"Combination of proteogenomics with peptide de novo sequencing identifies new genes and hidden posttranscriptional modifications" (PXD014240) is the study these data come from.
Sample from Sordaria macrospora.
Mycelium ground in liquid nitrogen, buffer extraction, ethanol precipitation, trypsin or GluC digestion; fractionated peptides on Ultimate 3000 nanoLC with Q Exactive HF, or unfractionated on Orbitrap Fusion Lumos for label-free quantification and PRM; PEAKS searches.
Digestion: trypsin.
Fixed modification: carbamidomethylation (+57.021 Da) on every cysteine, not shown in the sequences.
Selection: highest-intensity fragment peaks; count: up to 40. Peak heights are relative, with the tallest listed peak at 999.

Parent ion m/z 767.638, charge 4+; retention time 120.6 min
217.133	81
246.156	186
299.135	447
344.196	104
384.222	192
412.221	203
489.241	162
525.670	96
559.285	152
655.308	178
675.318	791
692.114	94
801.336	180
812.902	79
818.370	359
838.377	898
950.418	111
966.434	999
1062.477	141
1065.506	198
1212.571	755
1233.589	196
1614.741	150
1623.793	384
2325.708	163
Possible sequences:
1. TDPNNLYPFVAVLPSGGIFVQYWNEAR (prob. 90%)
Mods: none
Elemental formula: C144H207N35O40
Bonds covered: 11 of 26
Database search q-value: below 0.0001
Taxon: Sordaria macrospora
Labelled peaks:
217.133	81 ?
246.156	186 y2
299.135	447 internal PSGG
344.196	104 internal PFV
384.222	192 ?
412.221	203 internal PSGGI
489.241	162 y4
525.670	96 ?
559.285	152 internal PSGGIF
655.308	178 b6
675.318	791 y5
692.114	94 ?
801.336	180 b7-NH3
812.902	79 ?
818.370	359 b7
838.377	898 y6
950.418	111 ?
966.434	999 y7
1062.477	141 b9
1065.506	198 y8
1212.571	755 y9
1233.589	196 ?
1614.741	150 ?
1623.793	384 y14
2325.708	163 ?